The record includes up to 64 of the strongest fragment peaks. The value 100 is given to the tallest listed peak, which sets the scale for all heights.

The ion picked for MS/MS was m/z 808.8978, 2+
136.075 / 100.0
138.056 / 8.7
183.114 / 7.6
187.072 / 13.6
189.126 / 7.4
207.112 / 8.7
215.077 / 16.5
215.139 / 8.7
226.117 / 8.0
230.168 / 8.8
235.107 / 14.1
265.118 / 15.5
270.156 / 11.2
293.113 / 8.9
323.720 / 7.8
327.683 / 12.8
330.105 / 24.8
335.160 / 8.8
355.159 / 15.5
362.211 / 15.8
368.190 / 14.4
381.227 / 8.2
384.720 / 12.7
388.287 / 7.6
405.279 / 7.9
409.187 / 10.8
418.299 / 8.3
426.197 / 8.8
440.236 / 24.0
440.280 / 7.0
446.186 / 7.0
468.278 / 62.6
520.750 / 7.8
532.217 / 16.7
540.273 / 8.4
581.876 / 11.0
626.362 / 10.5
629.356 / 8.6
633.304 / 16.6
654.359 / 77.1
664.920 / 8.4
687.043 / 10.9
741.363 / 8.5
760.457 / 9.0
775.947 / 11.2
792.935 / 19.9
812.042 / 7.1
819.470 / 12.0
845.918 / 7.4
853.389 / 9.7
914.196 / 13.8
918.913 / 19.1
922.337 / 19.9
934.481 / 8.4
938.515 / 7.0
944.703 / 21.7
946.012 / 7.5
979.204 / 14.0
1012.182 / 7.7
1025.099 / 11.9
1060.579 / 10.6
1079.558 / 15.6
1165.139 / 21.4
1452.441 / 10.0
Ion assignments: 189.126 [y2]; 468.278 [b1]; 654.359 [b2]; 1079.558 [b6]; 440.280 [a1]; 626.362 [a2]; 355.159 [internal-PQE]; 426.197 [internal-PQEA]; 136.075 [immonium Y]
Candidate sequences:
  (tmtpro)-YWPQEAGEYAV [possible]
Observed mass: 1615.781 Da

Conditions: This sample is of Homo sapiens origin. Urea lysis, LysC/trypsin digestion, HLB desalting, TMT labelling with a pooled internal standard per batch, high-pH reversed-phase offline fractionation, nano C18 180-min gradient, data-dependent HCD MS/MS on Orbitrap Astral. The sample: run type: fraction series; material: spinal cord tissue; extract: high-pH reversed-phase peptide fraction; fraction: 60. The enzyme used for digestion was trypsin. Instrument used: Orbitrap Astral. Fragmentation used: HCD.